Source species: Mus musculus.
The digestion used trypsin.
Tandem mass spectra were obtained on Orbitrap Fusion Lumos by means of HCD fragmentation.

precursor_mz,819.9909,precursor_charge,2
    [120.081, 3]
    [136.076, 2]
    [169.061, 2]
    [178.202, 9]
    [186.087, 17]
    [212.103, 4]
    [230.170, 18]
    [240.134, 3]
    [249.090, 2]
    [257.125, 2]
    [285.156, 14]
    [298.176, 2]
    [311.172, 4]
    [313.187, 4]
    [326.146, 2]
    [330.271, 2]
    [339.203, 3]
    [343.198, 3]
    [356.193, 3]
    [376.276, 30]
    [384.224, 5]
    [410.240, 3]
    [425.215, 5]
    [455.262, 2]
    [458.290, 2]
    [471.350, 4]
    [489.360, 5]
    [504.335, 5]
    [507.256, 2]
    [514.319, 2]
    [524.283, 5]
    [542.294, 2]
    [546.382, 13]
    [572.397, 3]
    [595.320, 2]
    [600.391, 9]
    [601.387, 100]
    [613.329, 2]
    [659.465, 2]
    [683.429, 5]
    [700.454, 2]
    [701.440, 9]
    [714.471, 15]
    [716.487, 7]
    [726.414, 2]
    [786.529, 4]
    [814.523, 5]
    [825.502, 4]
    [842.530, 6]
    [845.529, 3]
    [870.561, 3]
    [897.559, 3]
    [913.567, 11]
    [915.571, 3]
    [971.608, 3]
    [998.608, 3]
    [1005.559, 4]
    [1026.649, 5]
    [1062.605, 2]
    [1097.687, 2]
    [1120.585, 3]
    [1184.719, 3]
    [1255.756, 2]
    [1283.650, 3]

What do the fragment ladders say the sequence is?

Precursor m/z = 819.9909, charge = 2+, neutral mass = 1637.967 Da.

y series from the C-terminal end, starting value H2O + H+ (19.018):
y1 376.276: +357.258 = K(+229.16)
y2 504.335: +128.059 = Q
y3 601.387: +97.052 = P
y4 714.471: +113.084 = L/I
y5 842.530: +128.059 = Q
y6 913.567: +71.037 = A
y7 1026.649: +113.082 = L/I
y8 1097.687: +71.038 = A
y9 1184.719: +87.032 = S
y10 1255.756: +71.037 = A
Delta mass, final y ion to intact peptide (MH+): 383.22 = a gap, not read here

The b ions, taken from the N-terminus, build up from a proton (1.007):
b2 186.087: +185.080 = possibly A + N, or G + Q (order not shown)
b3 285.156: +99.069 = V
b4 384.224: +99.068 = V
b5 455.262: +71.038 = A
b6 542.294: +87.032 = S
b7 613.329: +71.035 = A
b8 726.414: +113.085 = L/I

Putting the steps together: <gap 185.080>VVASALAQLPQK(tmt). This is not a full sequence. L is written for L/I.

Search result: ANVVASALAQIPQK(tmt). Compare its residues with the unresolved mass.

185.080: AN, 185.080 by calculation
Whole peptide: calculated 1637.967 Da, measured 1637.967.

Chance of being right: 0.99
Fragment ions:
b2-NH3: 169.061
b2: 186.087
tag ion: 230.170
b3: 285.156
int NVV: 313.187
int QIP: 339.203
int ASAL: 343.198
y1: 376.276
b4: 384.224
int AQIP: 410.240
b5: 455.262
y2: 504.335
b6-H2O: 524.283
b6: 542.294
b7-H2O: 595.320
y3: 601.387
b7: 613.329
y4: 714.471
b8: 726.414
y5-NH3: 825.502
y5: 842.530
y6: 913.567
y7: 1026.649
y8: 1097.687
y9: 1184.719
y10: 1255.756